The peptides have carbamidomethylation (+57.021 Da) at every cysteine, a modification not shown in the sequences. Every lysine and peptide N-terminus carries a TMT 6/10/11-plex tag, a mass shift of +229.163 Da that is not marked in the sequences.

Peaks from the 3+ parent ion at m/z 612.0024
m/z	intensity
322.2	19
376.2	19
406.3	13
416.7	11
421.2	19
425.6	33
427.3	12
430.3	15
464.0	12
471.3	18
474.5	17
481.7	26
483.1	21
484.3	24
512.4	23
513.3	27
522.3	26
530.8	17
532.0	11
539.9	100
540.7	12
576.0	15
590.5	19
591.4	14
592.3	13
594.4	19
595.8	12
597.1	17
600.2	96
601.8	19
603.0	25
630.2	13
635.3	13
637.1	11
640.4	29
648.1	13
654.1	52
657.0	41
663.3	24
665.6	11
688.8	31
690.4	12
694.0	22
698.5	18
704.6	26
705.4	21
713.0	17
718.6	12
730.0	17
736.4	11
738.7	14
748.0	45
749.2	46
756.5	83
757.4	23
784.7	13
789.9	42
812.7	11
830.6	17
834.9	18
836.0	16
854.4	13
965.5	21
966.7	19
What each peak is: [(322.2, "y2+"), (421.2, "y3+"), (471.3, "b3-H2O+"), (522.3, "y4+"), (539.9, "b8++"), (600.2, "y10++"), (657.0, "b10++"), (748.0, "b12-H2O++"), (756.5, "y6+"), (757.4, "y6+ iso1"), (830.6, "b13++"), (965.5, "b7+")]
What it could be:
* ASTFLTDLFSTVFR (confidence 99%)
PTMs: only the fixed ones
Theoretical neutral mass: 1832.9875 Da
Error: -1.2 ppm
Share of listed intensity explained: 34%
Cleavages seen: 7 of 13
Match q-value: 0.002
Organism: Homo sapiens
Neutral mass: 1832.985 Da
Order taken from the database: A1-F4, L5-D7, F9-S10

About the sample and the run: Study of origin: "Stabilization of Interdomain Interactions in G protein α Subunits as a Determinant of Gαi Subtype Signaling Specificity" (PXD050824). The specimen is from Homo sapiens. Proximity-labeling proteomics compared the interaction partners of the closely related G protein subunits Gαi1 and Gαi2 to explain why Gαi1 engages targets such as PDZ-RhoGEF more strongly. Labeled proteins were digested on bead, multiplexed with TMT 11-plex and fractionated, so each run mixes all conditions. The peptides result from digestion with trypsin. The instrument was Orbitrap Fusion, and the fragmentation method was CID. Low-resolution MS/MS; allow 0.5 m/z on fragment masses.